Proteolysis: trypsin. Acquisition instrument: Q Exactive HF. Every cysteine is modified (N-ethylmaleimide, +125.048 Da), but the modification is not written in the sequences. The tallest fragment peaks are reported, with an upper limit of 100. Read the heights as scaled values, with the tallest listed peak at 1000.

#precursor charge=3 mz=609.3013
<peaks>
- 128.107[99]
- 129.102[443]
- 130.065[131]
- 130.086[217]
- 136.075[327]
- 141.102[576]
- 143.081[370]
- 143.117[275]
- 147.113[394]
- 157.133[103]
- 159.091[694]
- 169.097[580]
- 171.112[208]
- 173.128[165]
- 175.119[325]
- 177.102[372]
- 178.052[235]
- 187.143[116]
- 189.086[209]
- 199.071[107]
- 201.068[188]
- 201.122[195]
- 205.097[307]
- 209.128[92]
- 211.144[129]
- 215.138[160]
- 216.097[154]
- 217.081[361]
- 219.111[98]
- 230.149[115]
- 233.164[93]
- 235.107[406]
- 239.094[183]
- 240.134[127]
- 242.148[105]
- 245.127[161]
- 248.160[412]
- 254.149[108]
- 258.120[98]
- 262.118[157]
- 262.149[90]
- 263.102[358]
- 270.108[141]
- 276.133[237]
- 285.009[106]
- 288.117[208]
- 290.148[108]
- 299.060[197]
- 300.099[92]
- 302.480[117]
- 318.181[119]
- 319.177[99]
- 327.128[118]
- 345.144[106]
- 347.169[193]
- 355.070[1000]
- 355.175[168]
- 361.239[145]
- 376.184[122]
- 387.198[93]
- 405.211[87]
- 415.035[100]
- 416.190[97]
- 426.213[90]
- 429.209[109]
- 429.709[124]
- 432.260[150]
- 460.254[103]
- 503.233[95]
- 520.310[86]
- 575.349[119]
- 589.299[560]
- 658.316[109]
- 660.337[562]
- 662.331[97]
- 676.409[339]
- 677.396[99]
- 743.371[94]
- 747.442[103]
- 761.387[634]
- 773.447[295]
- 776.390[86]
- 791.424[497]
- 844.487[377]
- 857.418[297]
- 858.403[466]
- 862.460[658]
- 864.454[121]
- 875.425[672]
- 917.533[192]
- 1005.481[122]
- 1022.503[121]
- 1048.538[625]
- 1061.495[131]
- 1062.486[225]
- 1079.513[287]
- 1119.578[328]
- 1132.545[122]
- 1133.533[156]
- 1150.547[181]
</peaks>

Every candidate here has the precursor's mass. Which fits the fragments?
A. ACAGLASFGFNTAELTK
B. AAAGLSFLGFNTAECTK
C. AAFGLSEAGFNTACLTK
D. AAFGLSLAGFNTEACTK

C, namely AAFGLSEAGFNTACLTK.

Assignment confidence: 90%
Identified fragments: {"129.10": "y1-H2O", "130.09": "y1-NH3", "143.08": "b2", "147.11": "y1", "230.15": "y2-H2O", "248.16": "y2", "270.11": "int(SEA-H2O)", "276.13": "int(AFG)", "288.12": "int(SEA)", "290.15": "b3", "318.18": "int(FGL)", "319.18": "a4", "347.17": "b4", "361.24": "y3", "405.21": "int(FGLS)", "429.21": "y7-H2O²⁺", "429.71": "y7-NH3²⁺", "432.26": "a5", "460.25": "b5", "503.23": "y8-NH3²⁺", "589.30": "y4", "658.32": "b7-H2O", "660.34": "y5", "743.37": "y6-H2O", "761.39": "y6", "857.42": "y7-H2O", "858.40": "y7-NH3", "875.43": "y7", "1022.50": "y8", "1061.50": "y9-H2O", "1062.49": "y9-NH3", "1079.51": "y9", "1132.55": "y10-H2O", "1133.53": "y10-NH3", "1150.55": "y10"}